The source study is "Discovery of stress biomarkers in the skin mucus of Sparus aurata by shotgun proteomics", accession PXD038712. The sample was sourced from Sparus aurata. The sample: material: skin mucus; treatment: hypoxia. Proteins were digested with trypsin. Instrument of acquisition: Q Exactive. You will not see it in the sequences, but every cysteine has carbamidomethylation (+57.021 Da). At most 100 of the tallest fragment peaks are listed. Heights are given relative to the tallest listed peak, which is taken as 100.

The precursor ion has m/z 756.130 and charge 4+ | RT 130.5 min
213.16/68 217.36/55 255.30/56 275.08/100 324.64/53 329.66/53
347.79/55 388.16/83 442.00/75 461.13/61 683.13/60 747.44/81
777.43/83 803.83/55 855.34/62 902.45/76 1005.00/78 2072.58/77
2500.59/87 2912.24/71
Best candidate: NCIVLVDSLPYRQWYEAHYATPLGR 60%; alternatively none of these 40%
Interpreted peaks: 275.08 (b2), 388.16 (b3), 777.43 (y7)